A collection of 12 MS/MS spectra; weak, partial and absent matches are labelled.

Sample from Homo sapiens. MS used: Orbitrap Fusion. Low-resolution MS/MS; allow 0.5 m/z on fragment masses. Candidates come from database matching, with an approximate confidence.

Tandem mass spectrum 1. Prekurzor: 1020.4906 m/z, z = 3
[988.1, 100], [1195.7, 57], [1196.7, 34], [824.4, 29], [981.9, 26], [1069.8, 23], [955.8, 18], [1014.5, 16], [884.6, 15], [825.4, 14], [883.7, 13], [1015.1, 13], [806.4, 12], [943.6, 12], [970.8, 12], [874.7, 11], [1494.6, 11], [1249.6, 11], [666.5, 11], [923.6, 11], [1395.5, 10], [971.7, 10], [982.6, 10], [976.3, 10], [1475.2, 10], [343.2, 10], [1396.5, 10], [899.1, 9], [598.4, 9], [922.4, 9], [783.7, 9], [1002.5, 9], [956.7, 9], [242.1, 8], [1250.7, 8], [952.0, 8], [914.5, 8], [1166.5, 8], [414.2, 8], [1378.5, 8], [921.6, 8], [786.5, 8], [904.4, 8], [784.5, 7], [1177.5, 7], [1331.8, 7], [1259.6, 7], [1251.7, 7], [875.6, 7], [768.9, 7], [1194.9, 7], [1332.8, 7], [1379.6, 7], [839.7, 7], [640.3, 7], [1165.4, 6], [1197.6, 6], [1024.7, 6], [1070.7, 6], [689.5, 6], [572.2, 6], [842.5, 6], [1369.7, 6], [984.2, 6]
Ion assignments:
242.1 y2
343.2 y3
414.2 y4
786.5 y8
914.5 y9
1195.7 y12
598.4 y12++
1331.8 y13
666.5 y13++
899.1 y17++
1069.8 y20++
640.3 b5
922.4 b7
1378.5 b11
981.9 b16++
824.4 b7-H3PO4
904.4 b7-H2O
1002.5 b8-NH3
1165.4 b10-H3PO4
1395.5 b12-H3PO4
1494.6 b13-H3PO4
1024.7 b18-H3PO4++
988.1 parent-H3PO4+++
1014.5 parent-H2O+++
825.4 b7-H3PO4 isotope
1196.7 y12 isotope
1332.8 y13 isotope
1379.6 b11 isotope
1396.5 b12-H3PO4 isotope
Best hit: ESR(+10.01)QES(+79.97)DPEDDDVK(+8.01)K(+8.01)PALQSSVVATSK(+8.01)
Assignment confidence: 70%
Next best: ES(+79.97)R(+10.01)QESDPEDDDVK(+8.01)K(+8.01)PALQSSVVATSK(+8.01), 30%

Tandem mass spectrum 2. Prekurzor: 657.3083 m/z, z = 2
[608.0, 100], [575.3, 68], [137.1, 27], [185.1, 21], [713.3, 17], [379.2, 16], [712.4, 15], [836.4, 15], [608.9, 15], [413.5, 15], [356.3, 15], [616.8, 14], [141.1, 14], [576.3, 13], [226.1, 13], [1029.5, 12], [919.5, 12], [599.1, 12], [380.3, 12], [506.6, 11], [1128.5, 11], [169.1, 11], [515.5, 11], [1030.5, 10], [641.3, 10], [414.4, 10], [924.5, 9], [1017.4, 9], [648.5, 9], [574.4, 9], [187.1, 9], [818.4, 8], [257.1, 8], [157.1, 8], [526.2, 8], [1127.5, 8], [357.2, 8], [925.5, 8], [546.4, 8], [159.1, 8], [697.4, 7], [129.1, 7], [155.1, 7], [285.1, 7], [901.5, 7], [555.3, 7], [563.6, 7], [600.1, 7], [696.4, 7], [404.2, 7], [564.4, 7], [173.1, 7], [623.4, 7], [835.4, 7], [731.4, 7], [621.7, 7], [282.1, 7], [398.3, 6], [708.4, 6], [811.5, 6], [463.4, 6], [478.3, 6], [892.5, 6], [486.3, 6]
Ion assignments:
185.1 y1
478.3 y4
575.3 y5
1017.4 y9
169.1 b2
398.3 b4
836.4 b8
731.4 y7-H3PO4
811.5 y7-H2O
818.4 y8-H3PO4
919.5 y9-H3PO4
1127.5 y10-H2O
1128.5 y10-NH3
555.3 b6-NH3
641.3 b7-H3PO4
835.4 b9-H3PO4
141.1 a2
608.0 parent-H3PO4++
648.5 parent-H2O++
576.3 y5 isotope
Best hit: APQTSSS(+79.97)PPPVR(+10.01)
Assignment confidence: 50%
Next best: APQTSS(+79.97)SPPPVR(+10.01), 30%; APQTS(+79.97)SSPPPVR(+10.01), 10%; APQT(+79.97)SSSPPPVR(+10.01), 5%

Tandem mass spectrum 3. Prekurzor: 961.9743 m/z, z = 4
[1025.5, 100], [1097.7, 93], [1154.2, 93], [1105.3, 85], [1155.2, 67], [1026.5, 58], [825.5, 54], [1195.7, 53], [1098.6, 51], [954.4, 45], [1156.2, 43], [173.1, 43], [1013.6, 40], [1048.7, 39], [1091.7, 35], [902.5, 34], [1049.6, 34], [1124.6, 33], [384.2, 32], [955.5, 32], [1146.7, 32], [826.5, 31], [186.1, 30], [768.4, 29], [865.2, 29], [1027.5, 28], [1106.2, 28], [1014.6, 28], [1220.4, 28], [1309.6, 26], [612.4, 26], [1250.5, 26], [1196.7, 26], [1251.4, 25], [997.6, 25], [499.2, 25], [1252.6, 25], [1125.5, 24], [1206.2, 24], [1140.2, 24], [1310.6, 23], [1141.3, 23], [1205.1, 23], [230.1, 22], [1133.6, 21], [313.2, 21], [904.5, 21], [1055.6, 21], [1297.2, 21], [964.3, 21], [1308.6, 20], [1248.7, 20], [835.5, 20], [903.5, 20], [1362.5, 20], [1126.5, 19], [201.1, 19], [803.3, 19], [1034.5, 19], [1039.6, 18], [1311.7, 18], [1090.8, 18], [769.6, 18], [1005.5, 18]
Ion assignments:
313.2 y3
384.2 y4
499.2 y5
612.4 y6
768.4 y8
825.5 y9
954.4 y10
1025.5 y11
1124.6 y12
1252.6 y13
1309.6 y14
1220.4 y25++
201.1 b2
1013.6 b20++
1097.7 b22++
1154.2 b23++
1297.2 b26++
865.2 b26+++
1308.6 b14-H3PO4
1048.7 b22-H3PO4++
1105.3 b23-H3PO4++
1195.7 b24-H2O++
173.1 a2
769.6 y8 isotope
826.5 y9 isotope
955.5 y10 isotope
1026.5 y11 isotope
1125.5 y12 isotope
1310.6 y14 isotope
Best hit: SLDGAAAVDSADR(+10.01)S(+79.97)PR(+10.01)PTSAPAITQGQVAEGGVLDASAK(+8.01)
Assignment confidence: 55%
Next best: SLDGAAAVDS(+79.97)ADR(+10.01)SPR(+10.01)PTSAPAITQGQVAEGGVLDASAK(+8.01), 25%; S(+79.97)LDGAAAVDSADR(+10.01)SPR(+10.01)PTSAPAITQGQVAEGGVLDASAK(+8.01), 10%

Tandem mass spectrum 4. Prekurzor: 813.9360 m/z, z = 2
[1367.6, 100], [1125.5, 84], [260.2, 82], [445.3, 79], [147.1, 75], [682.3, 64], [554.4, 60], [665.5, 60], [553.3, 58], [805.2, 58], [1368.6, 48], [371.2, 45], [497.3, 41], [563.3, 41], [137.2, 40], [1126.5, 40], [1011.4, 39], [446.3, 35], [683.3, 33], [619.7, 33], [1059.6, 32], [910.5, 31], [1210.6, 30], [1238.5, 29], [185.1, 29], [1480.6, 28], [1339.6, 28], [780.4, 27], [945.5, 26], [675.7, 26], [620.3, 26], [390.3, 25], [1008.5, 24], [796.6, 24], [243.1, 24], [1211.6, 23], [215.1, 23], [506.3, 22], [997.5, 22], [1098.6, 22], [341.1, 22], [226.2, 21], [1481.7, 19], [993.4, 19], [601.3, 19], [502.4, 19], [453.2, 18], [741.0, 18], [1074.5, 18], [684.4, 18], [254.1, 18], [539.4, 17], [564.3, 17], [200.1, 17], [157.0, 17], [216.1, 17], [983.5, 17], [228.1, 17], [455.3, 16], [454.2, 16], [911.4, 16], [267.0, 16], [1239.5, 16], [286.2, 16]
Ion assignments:
147.1 y1
260.2 y2
502.4 y4
445.3 b4
1125.5 b9
563.3 b9++
1238.5 b10
1367.6 b11
1480.6 b12
741.0 b12++
243.1 y2-NH3
780.4 y6-NH3
390.3 y6-H2O++
185.1 a2
286.2 a3
1339.6 a11
805.2 parent-H2O++
1126.5 b9 isotope
1239.5 b10 isotope
1368.6 b11 isotope
1481.7 b12 isotope
Best hit: VITMQTRKS(+79.97)LELK
Assignment confidence: 45%
Next best: VITMQT(+79.97)RKSLELK, 25%; VIT(+79.97)MQTRKSLELK, 15%

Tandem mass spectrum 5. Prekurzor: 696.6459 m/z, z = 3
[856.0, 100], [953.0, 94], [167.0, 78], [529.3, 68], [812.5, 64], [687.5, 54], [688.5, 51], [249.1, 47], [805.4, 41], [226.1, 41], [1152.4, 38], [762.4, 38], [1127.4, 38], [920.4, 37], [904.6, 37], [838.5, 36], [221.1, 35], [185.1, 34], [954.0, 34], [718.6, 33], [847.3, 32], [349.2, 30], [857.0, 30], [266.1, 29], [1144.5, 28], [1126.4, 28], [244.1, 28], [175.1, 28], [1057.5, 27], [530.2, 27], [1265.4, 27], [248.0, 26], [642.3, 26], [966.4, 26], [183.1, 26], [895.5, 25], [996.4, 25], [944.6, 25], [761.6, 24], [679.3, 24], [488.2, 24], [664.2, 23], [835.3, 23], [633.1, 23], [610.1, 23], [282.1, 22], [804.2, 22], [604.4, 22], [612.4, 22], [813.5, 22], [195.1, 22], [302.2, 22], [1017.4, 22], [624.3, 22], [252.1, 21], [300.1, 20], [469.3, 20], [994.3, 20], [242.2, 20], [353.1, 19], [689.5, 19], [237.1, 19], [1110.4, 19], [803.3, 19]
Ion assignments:
175.1 y1
529.3 y4
805.4 y6
920.4 y7
1057.5 y8
1144.5 y9
718.6 y12++
761.6 y13++
812.5 y14++
856.0 y15++
904.6 y16++
624.3 y5-H2O
895.5 y16-H2O++
183.1 b2-H3PO4
612.4 b7-H3PO4
1265.4 b12-H2O
642.3 y5 or b12++
664.2 parent-H3PO4+++
530.2 y4 isotope
Best hit: LS(+79.97)PSTSGPHSHDYLPQER
Assignment confidence: 98%

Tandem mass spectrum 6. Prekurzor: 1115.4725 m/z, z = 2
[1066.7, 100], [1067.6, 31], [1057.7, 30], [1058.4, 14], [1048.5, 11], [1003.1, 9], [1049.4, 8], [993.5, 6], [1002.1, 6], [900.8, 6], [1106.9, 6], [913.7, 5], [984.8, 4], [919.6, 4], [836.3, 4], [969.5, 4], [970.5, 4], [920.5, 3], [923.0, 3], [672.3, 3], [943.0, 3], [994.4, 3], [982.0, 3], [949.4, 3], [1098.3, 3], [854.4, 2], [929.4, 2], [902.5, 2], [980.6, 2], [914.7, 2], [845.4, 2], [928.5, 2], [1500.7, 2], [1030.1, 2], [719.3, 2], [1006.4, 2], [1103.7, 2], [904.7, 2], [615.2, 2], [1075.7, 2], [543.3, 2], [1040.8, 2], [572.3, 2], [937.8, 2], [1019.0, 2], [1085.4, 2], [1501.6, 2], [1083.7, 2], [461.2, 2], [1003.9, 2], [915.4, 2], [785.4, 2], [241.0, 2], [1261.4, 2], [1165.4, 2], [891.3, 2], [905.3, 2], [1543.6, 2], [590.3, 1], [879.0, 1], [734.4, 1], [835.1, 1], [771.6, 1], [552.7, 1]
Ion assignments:
719.3 y6
919.6 y8
1048.5 y9
543.3 b4
672.3 b5
902.5 y8-NH3
1002.1 y17-H3PO4++
854.4 b7-H3PO4
969.5 b8-H3PO4
900.8 b15-H3PO4++
993.5 b17-H3PO4++
1066.7 parent-H3PO4++
Best hit: EREKEIS(+79.97)DDEAEEEKGEK
Assignment confidence: 99%

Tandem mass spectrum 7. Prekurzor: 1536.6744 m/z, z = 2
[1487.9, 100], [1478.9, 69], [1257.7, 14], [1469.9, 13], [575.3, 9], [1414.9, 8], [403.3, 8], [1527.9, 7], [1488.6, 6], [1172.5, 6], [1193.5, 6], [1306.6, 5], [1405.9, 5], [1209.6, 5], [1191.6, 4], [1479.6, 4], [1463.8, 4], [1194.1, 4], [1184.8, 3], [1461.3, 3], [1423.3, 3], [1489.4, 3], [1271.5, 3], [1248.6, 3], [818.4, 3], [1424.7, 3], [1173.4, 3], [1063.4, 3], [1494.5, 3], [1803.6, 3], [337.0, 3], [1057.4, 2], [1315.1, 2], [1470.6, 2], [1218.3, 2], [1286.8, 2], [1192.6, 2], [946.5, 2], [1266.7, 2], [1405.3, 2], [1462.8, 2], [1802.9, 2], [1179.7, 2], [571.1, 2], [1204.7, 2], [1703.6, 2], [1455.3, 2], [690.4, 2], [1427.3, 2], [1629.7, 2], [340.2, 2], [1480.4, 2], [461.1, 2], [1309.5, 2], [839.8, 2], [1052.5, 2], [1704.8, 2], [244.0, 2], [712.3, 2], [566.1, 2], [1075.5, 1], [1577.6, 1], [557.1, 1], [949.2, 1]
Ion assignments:
403.3 y3
575.3 y5
690.4 y6
818.4 y7
946.5 y8
1204.7 y10
1462.8 y12
1306.6 y22++
1057.4 b9
1172.5 b10
1271.5 b11
1802.9 y16-H3PO4
1193.5 y21-H3PO4++
1257.7 y22-H3PO4++
1315.1 y23-H3PO4++
1423.3 y25-H3PO4++
1414.9 b25-H3PO4++
1487.9 parent-H3PO4++
1527.9 parent-H2O++
1173.4 b10 isotope
Best hit: ESEDKPEIEDVGS(+79.97)DEEEEKKDGDKKK
Assignment confidence: 99%

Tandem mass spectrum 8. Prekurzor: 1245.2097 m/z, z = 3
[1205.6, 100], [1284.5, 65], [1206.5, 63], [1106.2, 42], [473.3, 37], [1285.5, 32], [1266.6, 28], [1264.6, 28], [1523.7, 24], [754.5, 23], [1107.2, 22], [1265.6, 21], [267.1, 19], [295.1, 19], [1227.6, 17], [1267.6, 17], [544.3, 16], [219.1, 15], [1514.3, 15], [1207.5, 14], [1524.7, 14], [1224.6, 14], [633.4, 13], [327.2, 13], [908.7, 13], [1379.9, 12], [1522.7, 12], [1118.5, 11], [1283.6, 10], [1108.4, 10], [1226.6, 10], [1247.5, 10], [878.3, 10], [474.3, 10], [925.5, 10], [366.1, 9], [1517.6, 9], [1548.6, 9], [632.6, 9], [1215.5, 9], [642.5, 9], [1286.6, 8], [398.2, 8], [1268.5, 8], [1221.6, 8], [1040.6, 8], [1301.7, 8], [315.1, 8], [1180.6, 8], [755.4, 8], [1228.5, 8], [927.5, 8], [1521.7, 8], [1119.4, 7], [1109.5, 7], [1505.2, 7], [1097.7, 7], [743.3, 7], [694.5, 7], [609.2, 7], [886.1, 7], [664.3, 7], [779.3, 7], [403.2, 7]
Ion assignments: none
Best hit: none found

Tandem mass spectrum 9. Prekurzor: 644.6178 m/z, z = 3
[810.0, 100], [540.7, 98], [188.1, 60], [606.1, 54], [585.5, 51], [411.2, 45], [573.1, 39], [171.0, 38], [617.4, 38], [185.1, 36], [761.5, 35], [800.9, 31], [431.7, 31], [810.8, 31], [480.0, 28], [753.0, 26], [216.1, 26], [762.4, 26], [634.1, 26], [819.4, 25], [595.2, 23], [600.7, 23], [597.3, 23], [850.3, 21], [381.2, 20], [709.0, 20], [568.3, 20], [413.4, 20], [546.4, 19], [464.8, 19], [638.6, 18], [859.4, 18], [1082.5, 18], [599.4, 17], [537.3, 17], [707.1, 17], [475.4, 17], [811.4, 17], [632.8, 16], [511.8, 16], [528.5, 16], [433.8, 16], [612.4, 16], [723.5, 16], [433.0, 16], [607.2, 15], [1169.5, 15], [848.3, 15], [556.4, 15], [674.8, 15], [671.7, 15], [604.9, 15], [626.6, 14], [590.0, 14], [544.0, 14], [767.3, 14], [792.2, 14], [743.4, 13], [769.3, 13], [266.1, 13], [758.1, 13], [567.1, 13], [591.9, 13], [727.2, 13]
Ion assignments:
185.1 y1
411.2 y3
767.3 y12++
511.8 y12+++
573.1 y14+++
216.1 b2
810.0 b14++
617.4 y5-H3PO4
1082.5 y9-H3PO4
1169.5 y10-H3PO4
585.5 y10-H3PO4++
800.9 b14-H2O++
188.1 a2
638.6 parent-H2O+++
Best hit: NTPSQHSHSIQHS(+79.97)PER(+10.01)
Assignment confidence: 95%

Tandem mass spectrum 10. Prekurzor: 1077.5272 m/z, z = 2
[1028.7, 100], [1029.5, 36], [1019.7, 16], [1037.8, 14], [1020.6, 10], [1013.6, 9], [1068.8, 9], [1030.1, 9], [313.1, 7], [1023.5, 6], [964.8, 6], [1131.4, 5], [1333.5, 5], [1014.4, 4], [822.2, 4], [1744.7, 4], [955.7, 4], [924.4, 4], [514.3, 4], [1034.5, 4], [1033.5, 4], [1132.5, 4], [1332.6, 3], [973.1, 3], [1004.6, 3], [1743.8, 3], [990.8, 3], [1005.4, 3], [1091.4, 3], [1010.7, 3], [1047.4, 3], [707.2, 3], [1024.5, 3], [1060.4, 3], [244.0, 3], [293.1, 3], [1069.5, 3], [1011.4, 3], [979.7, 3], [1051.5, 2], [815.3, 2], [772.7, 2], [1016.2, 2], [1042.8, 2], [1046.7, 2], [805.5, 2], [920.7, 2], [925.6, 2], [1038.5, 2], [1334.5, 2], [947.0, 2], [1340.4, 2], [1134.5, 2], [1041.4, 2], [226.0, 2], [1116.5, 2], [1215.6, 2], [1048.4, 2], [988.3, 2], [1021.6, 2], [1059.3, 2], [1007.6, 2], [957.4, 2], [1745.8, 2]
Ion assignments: none
Best hit: unassigned

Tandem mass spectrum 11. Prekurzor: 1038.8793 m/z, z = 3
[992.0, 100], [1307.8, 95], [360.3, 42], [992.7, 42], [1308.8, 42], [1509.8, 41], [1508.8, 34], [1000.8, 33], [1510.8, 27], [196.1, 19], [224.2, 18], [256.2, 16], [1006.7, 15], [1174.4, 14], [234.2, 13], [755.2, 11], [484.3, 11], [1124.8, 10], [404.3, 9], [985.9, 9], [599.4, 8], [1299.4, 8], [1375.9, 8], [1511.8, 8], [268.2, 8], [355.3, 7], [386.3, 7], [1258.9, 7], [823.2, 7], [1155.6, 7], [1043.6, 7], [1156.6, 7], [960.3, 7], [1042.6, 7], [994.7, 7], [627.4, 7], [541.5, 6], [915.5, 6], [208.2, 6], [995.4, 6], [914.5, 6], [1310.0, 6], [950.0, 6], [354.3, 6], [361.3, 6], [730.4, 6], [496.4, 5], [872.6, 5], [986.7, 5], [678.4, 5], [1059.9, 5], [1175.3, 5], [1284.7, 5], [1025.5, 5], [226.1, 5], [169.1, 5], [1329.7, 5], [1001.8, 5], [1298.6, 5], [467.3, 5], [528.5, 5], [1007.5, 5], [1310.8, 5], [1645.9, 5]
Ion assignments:
256.2 y2
355.3 y3
484.3 y4
730.4 y6
914.5 y8
1042.6 y9
1155.6 y10
1508.8 y13
823.2 y14++
1059.9 y19++
1298.6 b12
467.3 y4-NH3
1025.5 y9-NH3
268.2 b3-H3PO4
404.3 b4-H3PO4
755.2 b15-H3PO4++ or y13++
1006.7 parent-H3PO4+++
Best hit: TS(+79.97)PK(+8.01)PAVVETVTTAK(+8.01)PQQIQALMDEVTK(+8.01)
Assignment confidence: 60%
Next best: T(+79.97)SPK(+8.01)PAVVETVTTAK(+8.01)PQQIQALMDEVTK(+8.01), 35%

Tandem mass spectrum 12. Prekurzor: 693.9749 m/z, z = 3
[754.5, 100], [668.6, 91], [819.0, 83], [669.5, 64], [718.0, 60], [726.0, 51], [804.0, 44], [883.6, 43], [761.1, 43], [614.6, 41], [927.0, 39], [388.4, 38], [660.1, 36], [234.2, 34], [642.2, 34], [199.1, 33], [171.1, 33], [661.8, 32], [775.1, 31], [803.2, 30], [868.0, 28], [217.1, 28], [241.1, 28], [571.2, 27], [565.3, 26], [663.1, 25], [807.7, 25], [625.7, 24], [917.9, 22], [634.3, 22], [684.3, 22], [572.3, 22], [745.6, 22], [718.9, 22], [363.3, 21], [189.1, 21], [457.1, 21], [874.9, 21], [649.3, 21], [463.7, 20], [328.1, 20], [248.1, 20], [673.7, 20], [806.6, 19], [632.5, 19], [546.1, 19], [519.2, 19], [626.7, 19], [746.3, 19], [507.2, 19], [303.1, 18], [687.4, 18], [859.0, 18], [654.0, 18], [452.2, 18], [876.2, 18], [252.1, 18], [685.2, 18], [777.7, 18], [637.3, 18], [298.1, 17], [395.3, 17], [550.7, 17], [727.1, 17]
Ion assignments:
388.4 y3
718.0 y12++
775.1 y13++
803.2 y14++
868.0 y15++
217.1 b2
726.0 y13-H3PO4++
819.0 y15-H3PO4++
883.6 y16-H3PO4++
927.0 y17-H3PO4++
199.1 b2-H2O
328.1 b3-H2O
189.1 a2
457.1 b4-H2O or y4-H3PO4
754.5 y14-H3PO4++ or b14-H2O++
661.8 parent-H3PO4+++
Best hit: ESEEGNPVR(+10.01)GSEEDS(+79.97)PK(+8.01)K(+8.01)
Assignment confidence: 98%